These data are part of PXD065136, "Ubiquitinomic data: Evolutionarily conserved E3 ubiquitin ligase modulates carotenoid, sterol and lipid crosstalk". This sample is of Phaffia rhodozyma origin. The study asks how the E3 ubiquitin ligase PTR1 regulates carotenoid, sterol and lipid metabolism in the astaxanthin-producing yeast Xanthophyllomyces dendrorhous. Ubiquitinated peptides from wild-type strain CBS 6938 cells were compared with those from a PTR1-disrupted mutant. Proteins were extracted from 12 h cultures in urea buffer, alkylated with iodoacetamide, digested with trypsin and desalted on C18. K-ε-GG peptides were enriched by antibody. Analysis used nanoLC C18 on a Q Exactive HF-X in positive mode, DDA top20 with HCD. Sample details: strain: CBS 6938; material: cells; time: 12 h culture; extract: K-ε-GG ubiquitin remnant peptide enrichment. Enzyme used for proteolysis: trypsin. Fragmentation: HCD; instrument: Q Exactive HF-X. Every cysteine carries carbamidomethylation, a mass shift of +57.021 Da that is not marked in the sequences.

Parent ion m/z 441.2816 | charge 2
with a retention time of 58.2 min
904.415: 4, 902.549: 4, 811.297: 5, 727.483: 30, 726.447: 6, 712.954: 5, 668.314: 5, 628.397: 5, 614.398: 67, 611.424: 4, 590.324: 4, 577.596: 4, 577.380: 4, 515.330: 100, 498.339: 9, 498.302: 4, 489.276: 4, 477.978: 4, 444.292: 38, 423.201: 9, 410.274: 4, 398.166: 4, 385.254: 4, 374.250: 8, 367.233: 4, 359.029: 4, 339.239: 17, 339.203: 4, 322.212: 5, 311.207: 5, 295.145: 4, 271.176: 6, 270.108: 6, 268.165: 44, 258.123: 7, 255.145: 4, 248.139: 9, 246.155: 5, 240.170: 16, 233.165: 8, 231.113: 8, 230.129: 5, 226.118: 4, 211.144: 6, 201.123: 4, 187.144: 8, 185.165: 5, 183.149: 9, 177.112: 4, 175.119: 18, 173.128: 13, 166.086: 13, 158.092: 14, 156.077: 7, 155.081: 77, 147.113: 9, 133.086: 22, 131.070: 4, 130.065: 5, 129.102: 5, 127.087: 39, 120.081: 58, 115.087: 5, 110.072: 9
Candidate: GPLVAGVLR (0.99)
PTMs: none; Molecular formula: C40H72N12O10; Calculated mass: 880.5494 Da; Taxon: Phaffia rhodozyma; Precursor neutral mass: 880.549 Da; Order taken from the database: G1-P2, G6-L8
Annotated peaks: [(127.087, "a2"), (155.081, "b2"), (158.092, "y1-NH3"), (175.119, "y1"), (183.149, "internal-PL-CO"), (211.144, "internal-PL"), (240.170, "a3"), (268.165, "b3"), (271.176, "y2-NH3"), (339.239, "a4"), (367.233, "b4"), (444.292, "y4"), (498.302, "y5-NH3"), (515.330, "y5"), (614.398, "y6"), (727.483, "y7")]